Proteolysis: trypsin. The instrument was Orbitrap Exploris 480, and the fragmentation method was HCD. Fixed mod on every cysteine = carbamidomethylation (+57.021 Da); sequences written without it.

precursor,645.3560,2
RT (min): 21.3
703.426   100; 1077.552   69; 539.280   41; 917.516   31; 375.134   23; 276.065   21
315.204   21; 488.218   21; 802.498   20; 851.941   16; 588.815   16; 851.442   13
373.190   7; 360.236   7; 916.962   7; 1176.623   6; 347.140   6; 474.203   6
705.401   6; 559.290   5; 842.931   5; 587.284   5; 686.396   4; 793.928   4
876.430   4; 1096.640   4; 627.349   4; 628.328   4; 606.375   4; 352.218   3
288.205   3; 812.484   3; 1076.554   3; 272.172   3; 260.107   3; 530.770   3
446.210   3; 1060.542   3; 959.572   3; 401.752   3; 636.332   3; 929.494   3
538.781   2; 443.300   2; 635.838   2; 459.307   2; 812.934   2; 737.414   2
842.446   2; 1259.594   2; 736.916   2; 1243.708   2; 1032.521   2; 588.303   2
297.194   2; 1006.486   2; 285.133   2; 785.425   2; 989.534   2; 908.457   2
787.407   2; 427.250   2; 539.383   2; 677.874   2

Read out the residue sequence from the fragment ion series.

Neutral precursor mass: 1288.697 Da, from m/z 645.3560 at charge 2+.

y series, read from the C-terminus, beginning at water plus a proton (19.018):
y ion 360.236: +341.218 = a gap, left open
y ion 459.307: +99.071 = V
y ion 606.375: +147.068 = F
y ion 703.426: +97.051 = P
y ion 802.498: +99.072 = V
y ion 917.516: +115.018 = D
y ion 1077.552: +160.036 = C(+57.02)
y ion 1176.623: +99.071 = V
Subtract the last y ion from the whole peptide (MH+): 113.08 = L/I

In the b series, reading runs from the N-terminus and begins at a proton (1.007):
b ion 373.190: +372.183 = a gap, left open
b ion 488.218: +115.028 = D
b ion 587.284: +99.066 = V

The steps fix LVCDVPFV<341.218>, where a mass stands for residues that they leave open. I and L are not distinguished.

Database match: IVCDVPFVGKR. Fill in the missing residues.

The gap of 341.218 is GKR, calculated 341.218.
The peptide's calculated mass is 1288.696 Da.

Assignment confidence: firm, 99%
Labelled peaks:
m/z 260.107: internal-VC
m/z 276.065: internal-CD
m/z 352.218: y6++
m/z 360.236: y3
m/z 373.190: b3
m/z 375.134: internal-VCD
m/z 401.752: y7++
m/z 459.307: y4
m/z 474.203: internal-VCDV
m/z 488.218: b4
m/z 530.770: y9-NH3++
m/z 539.280: y9++
m/z 559.290: a5
m/z 587.284: b5
m/z 588.815: y10++
m/z 606.375: y5
m/z 686.396: y6-NH3
m/z 703.426: y6
m/z 802.498: y7
m/z 917.516: y8
m/z 1060.542: y9-NH3
m/z 1077.552: y9
m/z 1176.623: y10